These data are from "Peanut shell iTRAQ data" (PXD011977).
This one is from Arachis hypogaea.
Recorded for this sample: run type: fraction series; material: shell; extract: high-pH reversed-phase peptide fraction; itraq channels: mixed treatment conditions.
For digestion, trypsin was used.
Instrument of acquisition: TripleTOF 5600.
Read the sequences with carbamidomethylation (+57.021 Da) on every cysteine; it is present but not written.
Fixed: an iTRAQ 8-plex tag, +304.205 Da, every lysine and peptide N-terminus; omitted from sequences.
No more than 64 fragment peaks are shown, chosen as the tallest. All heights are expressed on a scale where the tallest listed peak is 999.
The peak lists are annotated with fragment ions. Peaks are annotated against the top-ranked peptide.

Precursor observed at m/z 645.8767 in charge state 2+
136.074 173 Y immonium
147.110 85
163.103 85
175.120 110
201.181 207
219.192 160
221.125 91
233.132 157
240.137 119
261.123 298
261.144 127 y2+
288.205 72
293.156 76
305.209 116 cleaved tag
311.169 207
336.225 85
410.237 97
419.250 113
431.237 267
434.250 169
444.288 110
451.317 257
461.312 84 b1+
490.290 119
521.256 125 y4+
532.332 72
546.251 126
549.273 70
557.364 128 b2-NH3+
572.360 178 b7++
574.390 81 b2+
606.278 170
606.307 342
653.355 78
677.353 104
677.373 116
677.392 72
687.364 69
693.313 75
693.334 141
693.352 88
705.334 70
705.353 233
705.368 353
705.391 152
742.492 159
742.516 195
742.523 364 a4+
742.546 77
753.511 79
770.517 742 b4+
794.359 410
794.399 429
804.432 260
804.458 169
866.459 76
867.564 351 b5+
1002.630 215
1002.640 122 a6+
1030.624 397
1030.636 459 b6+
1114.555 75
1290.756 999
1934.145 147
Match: RIPVPYIE (99%)
Molecular formula: C54[13C]7H99N14[15N]O15
Precursor error: -20.3 ppm
Explained intensity: 26%
Bonds covered: 6 of 7
Taxon: Arachis hypogaea
Neutral mass: 1289.739 Da
Residues whose order the peaks leave open: P3-V4